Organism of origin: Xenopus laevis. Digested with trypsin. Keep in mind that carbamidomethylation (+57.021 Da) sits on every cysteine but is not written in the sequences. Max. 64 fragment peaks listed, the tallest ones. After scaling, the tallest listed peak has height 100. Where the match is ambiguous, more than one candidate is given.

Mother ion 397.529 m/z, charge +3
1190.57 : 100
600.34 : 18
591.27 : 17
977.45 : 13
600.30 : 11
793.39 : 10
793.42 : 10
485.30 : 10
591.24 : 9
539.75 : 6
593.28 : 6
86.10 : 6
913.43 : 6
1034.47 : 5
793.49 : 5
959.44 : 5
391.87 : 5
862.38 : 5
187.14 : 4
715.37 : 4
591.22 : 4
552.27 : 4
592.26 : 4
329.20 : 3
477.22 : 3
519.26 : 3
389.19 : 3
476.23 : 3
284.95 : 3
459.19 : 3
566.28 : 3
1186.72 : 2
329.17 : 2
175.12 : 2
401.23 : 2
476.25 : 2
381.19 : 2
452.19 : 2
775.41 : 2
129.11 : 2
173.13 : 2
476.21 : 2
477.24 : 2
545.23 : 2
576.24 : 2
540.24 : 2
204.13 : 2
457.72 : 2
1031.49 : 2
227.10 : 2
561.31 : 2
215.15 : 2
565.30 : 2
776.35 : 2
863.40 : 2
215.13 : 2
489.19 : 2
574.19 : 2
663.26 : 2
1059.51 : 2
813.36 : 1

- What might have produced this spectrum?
    RGFDDDRGPR (0.99)

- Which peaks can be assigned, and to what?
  {"175.12": "y1", "329.20": "y3", "391.87": "prec-NH3^3+", "459.19": "b4-NH3", "476.23": "b4", "485.30": "y4", "591.24": "b5", "600.34": "y5", "715.37": "y6", "813.36": "y7-NH3", "862.38": "b7", "959.44": "y8-H2O", "977.45": "y8", "1034.47": "y9", "1190.57": "prec"}